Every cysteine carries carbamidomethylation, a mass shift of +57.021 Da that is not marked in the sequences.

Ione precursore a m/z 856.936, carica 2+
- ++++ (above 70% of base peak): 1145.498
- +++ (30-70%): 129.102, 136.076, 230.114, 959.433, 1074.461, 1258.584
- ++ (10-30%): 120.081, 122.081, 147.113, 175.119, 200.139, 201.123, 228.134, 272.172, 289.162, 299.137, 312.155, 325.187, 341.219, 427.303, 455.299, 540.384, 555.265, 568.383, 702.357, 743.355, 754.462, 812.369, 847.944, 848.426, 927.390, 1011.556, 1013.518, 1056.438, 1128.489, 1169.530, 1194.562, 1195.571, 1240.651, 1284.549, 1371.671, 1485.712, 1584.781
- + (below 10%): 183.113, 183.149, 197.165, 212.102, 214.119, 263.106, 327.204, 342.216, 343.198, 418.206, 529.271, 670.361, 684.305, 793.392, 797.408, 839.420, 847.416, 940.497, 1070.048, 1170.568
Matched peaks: y1+ at 175.119, y2+ at 289.162, y3+ at 418.206, y4+ at 555.265, y5+ at 684.305, y6+ at 812.369, y7+ at 959.433, y8+ at 1074.461, y9+ at 1145.498, y10+ at 1258.584, y11+ at 1371.671, y12+ at 1485.712, y12++ at 743.355, y13+ at 1584.781, b3+ at 342.216, b4+ at 455.299, b5+ at 568.383, b3-NH3+ at 325.187, b9-H2O+ at 1011.556, a4+ at 427.303, a5+ at 540.384, parent-H2O++ at 847.944, parent-NH3++ at 848.426, internal NL-CO at 200.139, internal VN at 214.119, internal NL at 228.134, internal VNL at 327.204, internal NLL at 341.219, imm F at 120.081
Match: KVNLLADFQEHENR
Chance of being right: 99%
Modified residues: none
Calculated monoisotopic mass: 1711.8642 Da
Intensity explained: 57%
Backbone bonds with an ion: 13 of 13
Residues the ladder does not order: none

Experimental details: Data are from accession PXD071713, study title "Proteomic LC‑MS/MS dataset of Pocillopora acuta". Organism of origin: Pocillopora acuta. The sample: material: whole larvae (pool of 10); time: stage 4 settler. Protein digestion was performed with trypsin. Spectra were acquired by HCD fragmentation; the instrument was Q Exactive HF.